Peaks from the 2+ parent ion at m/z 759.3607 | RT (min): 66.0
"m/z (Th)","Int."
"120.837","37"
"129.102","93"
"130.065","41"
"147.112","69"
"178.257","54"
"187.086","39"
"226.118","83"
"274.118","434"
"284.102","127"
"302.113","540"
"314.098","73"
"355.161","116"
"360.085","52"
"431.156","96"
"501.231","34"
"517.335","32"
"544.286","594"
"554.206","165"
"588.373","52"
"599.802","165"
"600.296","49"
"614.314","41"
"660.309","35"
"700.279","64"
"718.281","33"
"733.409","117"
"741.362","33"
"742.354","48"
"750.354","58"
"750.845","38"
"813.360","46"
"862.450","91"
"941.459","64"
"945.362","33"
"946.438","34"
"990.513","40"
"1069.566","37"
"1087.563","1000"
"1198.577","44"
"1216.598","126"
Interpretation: DWEPQESEELKK
Certainty: very strong, 99%
Theoretical neutral mass: 1516.7046 Da
Error: +1.5 ppm
Backbone bonds with an ion: 7 of 11
Residues whose order the peaks leave open: D1-W2, S7-E8, E9-K11
What each peak is: y1+ at 147.112; y4+ at 517.335; y6+ at 733.409; y7+ at 862.450; y8+ at 990.513; y9+ at 1087.563; y9++ at 544.286; y10+ at 1216.598; b2+ at 302.113; b3+ at 431.156; y1-H2O+ at 129.102; y10-H2O++ at 599.802; y10-NH3++ at 600.296; b2-H2O+ at 284.102; a2+ at 274.118; parent-H2O++ at 750.354; parent-NH3++ at 750.845; int(PQ) at 226.118; int(EPQ) at 355.161; int(PQESEE) at 700.279

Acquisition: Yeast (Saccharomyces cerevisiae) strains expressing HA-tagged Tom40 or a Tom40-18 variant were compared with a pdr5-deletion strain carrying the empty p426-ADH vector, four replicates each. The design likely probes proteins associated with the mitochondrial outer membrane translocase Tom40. Digestion was done with trypsin. For these spectra the fragmentation method was HCD.